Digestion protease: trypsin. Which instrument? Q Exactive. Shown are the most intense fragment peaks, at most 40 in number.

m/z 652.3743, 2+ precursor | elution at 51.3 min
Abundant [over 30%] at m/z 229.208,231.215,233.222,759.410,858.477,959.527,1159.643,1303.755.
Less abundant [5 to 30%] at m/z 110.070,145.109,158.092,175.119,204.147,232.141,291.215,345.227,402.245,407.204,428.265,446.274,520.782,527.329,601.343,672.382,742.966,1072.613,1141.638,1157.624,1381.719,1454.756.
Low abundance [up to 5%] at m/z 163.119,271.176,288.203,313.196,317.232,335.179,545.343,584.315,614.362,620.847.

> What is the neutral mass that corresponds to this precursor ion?
With 1.00728 as the proton mass, (m/z − 1.00728) × 2 = 1302.734 Da.

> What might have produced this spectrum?
[iTRAQ4plex]-SLTVSANAQLR [0.99]

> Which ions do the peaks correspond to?
| m/z | ion |
|---|---|
| 145.11 | cleaved tag |
| 158.09 | y1-NH3 |
| 175.12 | y1 |
| 204.15 | a1 |
| 232.14 | b1 |
| 271.18 | y2-NH3 |
| 288.20 | y2 |
| 317.23 | a2 |
| 345.23 | b2 |
| 428.27 | b3-H2O |
| 446.27 | b3 |
| 527.33 | b4-H2O |
| 545.34 | b4 |
| 584.32 | y5-NH3 |
| 601.34 | y5 |
| 614.36 | b5-H2O |
| 672.38 | y6 |
| 759.41 | y7 |
| 858.48 | y8 |
| 959.53 | y9 |
| 1072.61 | y10 |
| 1303.76 | precursor |